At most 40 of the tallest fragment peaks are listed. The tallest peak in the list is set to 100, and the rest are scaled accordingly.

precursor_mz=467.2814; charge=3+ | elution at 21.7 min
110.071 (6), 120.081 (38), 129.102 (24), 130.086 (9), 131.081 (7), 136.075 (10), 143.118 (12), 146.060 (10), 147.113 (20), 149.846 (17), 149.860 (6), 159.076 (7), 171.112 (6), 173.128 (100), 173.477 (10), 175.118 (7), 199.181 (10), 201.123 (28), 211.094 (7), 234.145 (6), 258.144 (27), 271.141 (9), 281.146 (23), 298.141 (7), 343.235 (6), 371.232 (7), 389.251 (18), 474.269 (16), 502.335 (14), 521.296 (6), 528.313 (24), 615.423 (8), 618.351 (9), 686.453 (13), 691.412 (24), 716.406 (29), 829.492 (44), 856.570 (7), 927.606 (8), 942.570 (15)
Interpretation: SLSGLILK(gg)NNVK (0.99)
Modified residues: a diglycine remnant of ubiquitin on K8; Theoretical neutral mass: 1398.8195 Da; Precursor error: +2.1 ppm; Matched intensity: 52%; Backbone bonds with an ion: 6 of 11; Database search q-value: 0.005; Neutral mass: 1398.822 Da
Interpreted peaks:
110.071 6 n/a
120.081 38 n/a
129.102 24 y1-H2O
130.086 9 y1-NH3
131.081 7 n/a
136.075 10 n/a
143.118 12 int GL-CO
146.060 10 n/a
147.113 20 y1
149.846 17 n/a
149.860 6 n/a
159.076 7 n/a
171.112 6 int GL
173.128 100 a2
173.477 10 n/a
175.118 7 n/a
199.181 10 n/a
201.123 28 b2
211.094 7 n/a
234.145 6 n/a
258.144 27 int LSG
271.141 9 n/a
281.146 23 n/a
298.141 7 n/a
343.235 6 n/a
371.232 7 n/a
389.251 18 n/a
474.269 16 y4
502.335 14 n/a
521.296 6 n/a
528.313 24 n/a
615.423 8 n/a
618.351 9 b11-H2O++
686.453 13 n/a
691.412 24 n/a
716.406 29 y5
829.492 44 y6
856.570 7 n/a
927.606 8 n/a
942.570 15 y7

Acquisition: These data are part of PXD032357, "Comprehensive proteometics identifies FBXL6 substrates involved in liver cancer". The sample comes from Mus musculus. Peptides were generated by digestion with trypsin. Spectra from Orbitrap Fusion, fragmentation method HCD.